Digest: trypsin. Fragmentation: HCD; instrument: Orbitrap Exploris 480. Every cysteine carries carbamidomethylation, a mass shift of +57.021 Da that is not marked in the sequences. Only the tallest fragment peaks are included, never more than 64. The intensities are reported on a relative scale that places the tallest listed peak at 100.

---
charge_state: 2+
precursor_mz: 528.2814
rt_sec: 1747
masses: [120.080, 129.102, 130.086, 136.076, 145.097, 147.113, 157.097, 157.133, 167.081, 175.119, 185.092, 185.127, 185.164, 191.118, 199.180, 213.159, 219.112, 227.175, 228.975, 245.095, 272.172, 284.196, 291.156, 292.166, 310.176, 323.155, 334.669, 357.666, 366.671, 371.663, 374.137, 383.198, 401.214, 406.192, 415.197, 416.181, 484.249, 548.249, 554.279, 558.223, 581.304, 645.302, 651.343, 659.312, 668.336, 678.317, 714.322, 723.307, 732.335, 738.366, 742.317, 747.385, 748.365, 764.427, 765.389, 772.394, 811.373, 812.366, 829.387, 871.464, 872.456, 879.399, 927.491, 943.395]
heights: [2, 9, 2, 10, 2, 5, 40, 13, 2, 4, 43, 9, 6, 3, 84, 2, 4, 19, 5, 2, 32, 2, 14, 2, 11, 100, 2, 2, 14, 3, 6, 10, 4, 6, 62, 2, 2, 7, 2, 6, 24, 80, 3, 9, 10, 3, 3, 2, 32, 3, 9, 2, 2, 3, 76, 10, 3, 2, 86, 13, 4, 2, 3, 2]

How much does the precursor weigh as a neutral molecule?
1054.548 Da, obtained as 2 × (m/z − 1.00728).

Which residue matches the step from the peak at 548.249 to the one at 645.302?
The spacing of 97.053 matches proline (P), whose residue mass is 97.053.

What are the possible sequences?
{"LIPSPM(ox)EPR": "firm"}

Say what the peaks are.
157.10 is int. PS-CO; 167.08 is int. PS-H2O; 175.12 is y1; 185.09 is int. PS; 199.18 is a2; 227.18 is b2; 245.10 is int. PM(ox); 272.17 is y2; 291.16 is y5-CH4SO 2+; 323.16 is y5 2+; 334.67 is y6-CH4SO 2+; 357.67 is y6-H2O 2+; 366.67 is y6 2+; 374.14 is int. PM(ox)E; 383.20 is y7-CH4SO 2+; 401.21 is y3; 406.19 is y7-H2O 2+; 415.20 is y7 2+; 484.25 is y4-CH4SO; 548.25 is y4; 558.22 is int. PSPM(ox)E; 581.30 is y5-CH4SO; 645.30 is y5; 668.34 is y6-CH4SO; 714.32 is y6-H2O; 732.34 is y6; 765.39 is y7-CH4SO; 811.37 is y7-H2O; 812.37 is y7-NH3; 829.39 is y7

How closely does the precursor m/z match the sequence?
The m/z calculates to 528.2813, so the error is +0.1 ppm.

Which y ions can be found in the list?
y1, y2, y3, y4, y5, y6 and y7.